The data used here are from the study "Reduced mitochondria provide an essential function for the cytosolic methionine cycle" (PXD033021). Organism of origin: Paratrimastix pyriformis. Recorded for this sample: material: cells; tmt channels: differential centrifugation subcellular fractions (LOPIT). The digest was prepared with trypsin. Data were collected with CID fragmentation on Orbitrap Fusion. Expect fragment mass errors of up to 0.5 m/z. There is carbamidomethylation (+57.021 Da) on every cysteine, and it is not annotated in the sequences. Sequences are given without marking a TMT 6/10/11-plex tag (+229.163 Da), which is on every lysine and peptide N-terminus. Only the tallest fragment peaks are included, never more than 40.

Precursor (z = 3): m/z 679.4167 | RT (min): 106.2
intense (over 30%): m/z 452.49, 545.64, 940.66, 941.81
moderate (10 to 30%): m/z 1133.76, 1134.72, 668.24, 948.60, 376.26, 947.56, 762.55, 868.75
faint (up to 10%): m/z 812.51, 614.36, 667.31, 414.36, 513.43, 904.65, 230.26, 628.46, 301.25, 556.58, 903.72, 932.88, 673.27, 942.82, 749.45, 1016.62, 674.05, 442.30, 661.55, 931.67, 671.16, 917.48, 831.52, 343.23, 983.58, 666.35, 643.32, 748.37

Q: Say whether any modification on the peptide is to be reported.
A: None.

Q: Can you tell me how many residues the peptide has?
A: Number of residues: 13.

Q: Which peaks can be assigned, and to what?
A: b1 = 301.25; y1 = 376.26; b2 = 414.36; y4^2 = 452.49; b3 = 513.43; y6^2 = 545.64; b4 = 614.36; y10^2 = 762.55; y12^2 = 868.75; y4 = 903.72; b7 = 947.56; b9 = 1133.76

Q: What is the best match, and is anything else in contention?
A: AIVTFADADGLKK
Confidence: 0.99

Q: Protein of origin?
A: RNA binding protein (PAPYR_1901, A0ABQ8UYD9), residues 148 to 160.